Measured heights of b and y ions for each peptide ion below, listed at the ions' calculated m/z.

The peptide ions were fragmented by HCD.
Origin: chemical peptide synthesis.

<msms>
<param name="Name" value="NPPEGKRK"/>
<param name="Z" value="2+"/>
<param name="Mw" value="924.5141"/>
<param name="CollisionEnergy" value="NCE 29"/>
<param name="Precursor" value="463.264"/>
<mz_values>147.113 212.103 303.214 309.156 357.716 390.212 406.243 488.330 617.373 714.426 811.478</mz_values>
<intensity_values>5 12 1 1 37 2 100 9 9 79 5</intensity_values>
<annotation>"y1" "b2" "y2" "b3" "y6++" "b7++" "y7++" "y4" "y5" "y6" "y7"</annotation>
</msms>

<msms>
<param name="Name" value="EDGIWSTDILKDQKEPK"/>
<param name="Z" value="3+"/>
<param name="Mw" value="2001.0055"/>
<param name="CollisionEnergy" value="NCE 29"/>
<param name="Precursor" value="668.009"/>
<mz_values>147.113 244.166 245.077 302.098 315.184 372.698 373.208 415.182 436.745 493.287 501.303 549.830 601.262 607.343 629.362 657.867 701.383 744.389 794.422 850.965 872.484 879.475 936.989 985.568 1098.652 1213.679 1314.726 1401.758</mz_values>
<intensity_values>2 23 5 15 1 1 2 4 1 1 1 3 1 3 4 11 53 4 100 3 3 13 3 4 1 1 1 1</intensity_values>
<annotation>"y1" "y2" "b2" "b3" "y5++" "y6++" "y3" "b4" "y7++" "y8++" "y4" "y9++" "b5" "y10++" "y5" "y11++" "y12++" "y6" "y13++" "y14++" "y7" "y15++" "y16++" "y8" "y9" "y10" "y11" "y12"</annotation>
</msms>

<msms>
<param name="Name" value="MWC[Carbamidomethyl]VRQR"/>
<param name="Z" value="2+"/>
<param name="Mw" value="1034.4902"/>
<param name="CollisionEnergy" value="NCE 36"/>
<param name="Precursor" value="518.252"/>
<mz_values>175.119 303.178 318.127 359.693 452.732 718.378 733.327</mz_values>
<intensity_values>100 11 18 12 19 11 11</intensity_values>
<annotation>"y1" "y2" "b2" "y5++" "y6++" "y5" "b5"</annotation>
</msms>

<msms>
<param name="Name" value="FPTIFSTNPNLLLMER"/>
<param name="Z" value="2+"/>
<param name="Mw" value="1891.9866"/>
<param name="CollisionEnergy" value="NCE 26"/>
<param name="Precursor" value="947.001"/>
<mz_values>175.119 245.128 346.176 435.202 459.260 548.286 606.329 661.370 873.466 908.451 985.550 1099.593 1200.641 1287.673 1434.741 1547.825</mz_values>
<intensity_values>31 18 29 10 35 22 16 14 30 20 100 35 38 61 76 15</intensity_values>
<annotation>"y1" "b2" "b3" "y3" "b4" "y4" "b5" "y5" "y15++" "b8" "y8" "y9" "y10" "y11" "y12" "y13"</annotation>
</msms>

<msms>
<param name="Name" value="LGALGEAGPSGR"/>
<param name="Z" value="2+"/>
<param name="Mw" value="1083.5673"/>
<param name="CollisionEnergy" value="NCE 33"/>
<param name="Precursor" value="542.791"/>
<mz_values>171.113 175.119 232.140 242.150 355.234 416.225 422.220 473.247 544.284 673.326 730.348 843.432 914.469 971.490</mz_values>
<intensity_values>38 15 3 60 4 11 4 38 44 18 100 19 6 15</intensity_values>
<annotation>"b2" "y1" "y2" "b3" "b4" "y4" "y9++" "y5" "y6" "y7" "y8" "y9" "y10" "y11"</annotation>
</msms>

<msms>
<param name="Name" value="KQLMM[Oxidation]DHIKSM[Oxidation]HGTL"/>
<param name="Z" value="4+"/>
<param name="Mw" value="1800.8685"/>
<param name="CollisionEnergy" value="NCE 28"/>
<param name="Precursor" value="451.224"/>
<mz_values>132.102 233.150 257.161 370.245 450.707 501.285 504.909 507.249 515.912 520.271 523.916 557.599 558.598 577.785 651.302 716.823 763.348</mz_values>
<intensity_values>63 8 3 6 6 5 9 3 8 3 25 100 16 4 6 5 7</intensity_values>
<annotation>"y1" "y2" "b2" "b3" "b7++" "b4" "b12+++" "b8++" "y13+++" "y9++" "b13+++" "b14+++" "y14+++" "y10++" "y11++" "y12++" "b6"</annotation>
</msms>

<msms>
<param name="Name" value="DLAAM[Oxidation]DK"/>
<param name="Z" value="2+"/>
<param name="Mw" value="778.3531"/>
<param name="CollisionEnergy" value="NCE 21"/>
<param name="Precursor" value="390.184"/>
<mz_values>147.113 229.118 276.128 300.155 332.670 409.175 480.212 551.249</mz_values>
<intensity_values>2 33 2 4 4 3 23 100</intensity_values>
<annotation>"y1" "b2" "y5++" "b3" "y6++" "y3" "y4" "y5"</annotation>
</msms>

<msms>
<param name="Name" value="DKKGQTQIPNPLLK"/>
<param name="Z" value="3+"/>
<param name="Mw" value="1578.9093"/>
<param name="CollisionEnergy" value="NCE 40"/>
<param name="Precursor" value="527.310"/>
<mz_values>147.113 235.670 244.129 260.197 279.156 329.680 341.218 372.224 373.281 393.709 429.246 450.251 470.334 555.799 557.304 584.377 658.352 668.901 681.429 786.410 794.513 899.495</mz_values>
<intensity_values>31 1 9 32 2 9 17 9 7 10 3 3 100 5 8 16 6 1 96 19 9 3</intensity_values>
<annotation>"y1" "y4++" "b2" "y2" "b5++" "b6++" "y6++" "b3" "y3" "b7++" "b4" "b8++" "y4" "b10++" "b5" "y5" "b6" "y12++" "y6" "b7" "y7" "b8"</annotation>
</msms>

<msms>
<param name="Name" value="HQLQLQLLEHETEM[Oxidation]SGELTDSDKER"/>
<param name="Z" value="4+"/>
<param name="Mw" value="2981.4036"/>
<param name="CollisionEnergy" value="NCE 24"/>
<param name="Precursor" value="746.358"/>
<mz_values>175.119 216.632 266.125 317.661 374.709 375.175 379.209 425.699 431.251 432.257 482.241 507.267 618.789 620.844 627.271 634.315 673.986 685.365 692.306 707.980 745.363 748.410 749.342 756.828 788.360 800.410 807.352 826.055 850.390 861.494 868.741 871.873 873.928 906.436 917.444 936.771 940.402 945.954 949.122 963.474 974.578 1004.924 1010.476 1061.466 1067.018 1092.517 1103.621 1118.008 1175.055</mz_values>
<intensity_values>30 21 62 24 11 15 10 29 17 10 47 13 17 21 44 23 12 23 17 19 12 15 58 9 7 28 35 13 93 21 14 25 30 100 15 14 47 15 84 41 10 16 84 12 17 11 14 8 10</intensity_values>
<annotation>"y1" "y3++" "b2" "y5++" "b6++" "y6++" "b3" "y7++" "b7++" "y3" "y8++" "b4" "y11++" "b10++" "y16+++" "y5" "b17+++" "b11++" "y12++" "y18+++" "b19+++" "b6" "y6" "y13++" "y20+++" "b13++" "y14++" "y21+++" "y7" "b7" "y22+++" "y15++" "b14++" "y23+++" "b15++" "b24+++" "y16++" "b16++" "y24+++" "y8" "b8" "y17++" "b17++" "y18++" "b18++" "y9" "b9" "y19++" "b20++"</annotation>
</msms>